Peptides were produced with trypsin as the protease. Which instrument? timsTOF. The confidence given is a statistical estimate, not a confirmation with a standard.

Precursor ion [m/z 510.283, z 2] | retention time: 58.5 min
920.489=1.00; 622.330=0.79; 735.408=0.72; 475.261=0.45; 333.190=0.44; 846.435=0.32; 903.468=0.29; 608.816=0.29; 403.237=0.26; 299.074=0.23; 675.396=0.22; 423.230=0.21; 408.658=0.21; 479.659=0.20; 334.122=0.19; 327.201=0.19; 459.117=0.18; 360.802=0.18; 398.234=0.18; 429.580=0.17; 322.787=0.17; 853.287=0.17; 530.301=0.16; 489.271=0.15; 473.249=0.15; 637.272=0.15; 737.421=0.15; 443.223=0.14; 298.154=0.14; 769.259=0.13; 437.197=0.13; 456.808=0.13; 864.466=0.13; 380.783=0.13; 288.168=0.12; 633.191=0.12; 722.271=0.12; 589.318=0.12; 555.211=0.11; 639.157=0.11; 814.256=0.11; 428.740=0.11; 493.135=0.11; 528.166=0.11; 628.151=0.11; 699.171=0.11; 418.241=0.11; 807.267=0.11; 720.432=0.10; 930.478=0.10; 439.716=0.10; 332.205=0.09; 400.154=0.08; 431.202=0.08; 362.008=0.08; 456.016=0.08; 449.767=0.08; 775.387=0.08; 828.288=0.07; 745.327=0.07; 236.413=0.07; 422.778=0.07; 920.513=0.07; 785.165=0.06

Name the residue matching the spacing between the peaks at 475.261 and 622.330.
The step is 147.069; phenylalanine (F) has residue mass 147.068 and matches it.

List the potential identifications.
VGQLFAAWK, 0.98

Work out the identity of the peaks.
920.49 = y8 | 622.33 = y5 | 735.41 = y6 | 475.26 = y4 | 333.19 = y2 | 846.44 = y7-NH3 | 903.47 = y8-NH3 | 398.23 = b4

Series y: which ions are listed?
y2, y4, y5, y6 and y8.

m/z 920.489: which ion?
The ion observed at m/z 920.489 is y8. It represents the last 8 residues (GQLFAAWK), charge 1+.